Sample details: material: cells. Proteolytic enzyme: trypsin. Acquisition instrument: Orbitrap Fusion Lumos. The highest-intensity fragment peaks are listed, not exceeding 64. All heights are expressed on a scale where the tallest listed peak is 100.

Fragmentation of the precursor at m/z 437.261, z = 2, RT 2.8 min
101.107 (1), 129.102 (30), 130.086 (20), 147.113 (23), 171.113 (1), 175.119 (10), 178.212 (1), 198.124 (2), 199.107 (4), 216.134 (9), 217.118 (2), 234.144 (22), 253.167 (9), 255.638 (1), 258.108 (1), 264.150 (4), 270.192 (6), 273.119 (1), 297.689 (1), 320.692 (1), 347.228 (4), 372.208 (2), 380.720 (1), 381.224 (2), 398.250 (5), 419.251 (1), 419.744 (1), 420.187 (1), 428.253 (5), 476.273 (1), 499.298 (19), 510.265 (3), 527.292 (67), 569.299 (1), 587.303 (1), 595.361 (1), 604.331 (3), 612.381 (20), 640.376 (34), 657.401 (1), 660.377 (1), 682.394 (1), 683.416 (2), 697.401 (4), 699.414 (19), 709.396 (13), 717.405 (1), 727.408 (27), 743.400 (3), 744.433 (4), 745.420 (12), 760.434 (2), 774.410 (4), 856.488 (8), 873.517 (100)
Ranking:
1) LRQELSK (0.50)
2) IRQELSK (0.50)
Mass alone cannot separate the I and L versions.
Labelled peaks (best match):
147.113,y1
234.144,y2
347.228,y3
476.273,y4
604.331,y5
760.434,y6
380.720,y6^2
270.192,b2
398.250,b3
527.292,b4
264.150,b4^2
640.376,b5
320.692,b5^2
727.408,b6
129.102,y1-H2O
130.086,y1-NH3
216.134,y2-H2O
217.118,y2-NH3
587.303,y5-NH3
743.400,y6-NH3
372.208,y6-NH3^2
253.167,b2-NH3
381.224,b3-NH3
510.265,b4-NH3
255.638,b4-NH3^2
709.396,b6-H2O
499.298,a4
612.381,a5
699.414,a6
428.253,precursor-H2O^2
873.517,precursor
258.108,int(QE)
101.107,imm(K)